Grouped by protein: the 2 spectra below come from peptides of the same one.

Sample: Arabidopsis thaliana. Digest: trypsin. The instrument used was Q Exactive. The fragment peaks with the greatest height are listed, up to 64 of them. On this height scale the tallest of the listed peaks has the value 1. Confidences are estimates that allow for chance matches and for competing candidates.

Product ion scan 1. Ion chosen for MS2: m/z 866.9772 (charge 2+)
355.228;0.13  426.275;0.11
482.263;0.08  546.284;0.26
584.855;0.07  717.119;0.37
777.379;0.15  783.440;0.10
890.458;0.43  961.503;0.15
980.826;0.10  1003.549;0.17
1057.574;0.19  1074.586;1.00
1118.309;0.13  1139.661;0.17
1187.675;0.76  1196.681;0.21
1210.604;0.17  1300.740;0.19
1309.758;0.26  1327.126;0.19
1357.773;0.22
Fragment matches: y5 at 546.284 | b6 at 777.379 | b7 +I at 890.458 | b8 +I at 1003.549 | b9 +A at 1074.586 | b10 +I at 1187.675 | b11 +L at 1300.740 | b12 +G at 1357.773 | b9-17 at 1057.574
Peptide candidates:
1. YKELQDIIAILGLDE, 0.99

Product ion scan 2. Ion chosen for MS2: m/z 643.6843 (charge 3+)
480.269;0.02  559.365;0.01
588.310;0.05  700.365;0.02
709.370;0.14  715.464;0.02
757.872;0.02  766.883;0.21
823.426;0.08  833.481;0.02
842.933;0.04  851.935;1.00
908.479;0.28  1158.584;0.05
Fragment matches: y6 at 715.464 | y8(2+) +ED at 480.269 | y10(2+) +SE at 588.310 | y12(2+) +EL at 709.370 | y13(2+) +D at 766.883 | y14(2+) +L at 823.426 | y15(2+) +G at 851.935 | y16(2+) +L at 908.479 | y10-17 at 1158.584 | y12-18(2+) at 700.365 | y13-18(2+) at 757.872 | y15-18(2+) at 842.933
Peptide candidates:
1. ILGLDELSEEDRLTVAR, 0.99

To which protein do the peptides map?
ATP synthase subunit beta, chloroplastic (atpB, P19366).

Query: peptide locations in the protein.
YKELQDIIAILGLDE (398-412), ILGLDELSEEDRLTVAR (407-423).

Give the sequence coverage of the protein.
The coverage comes to 26 of 498 residues, or 5%.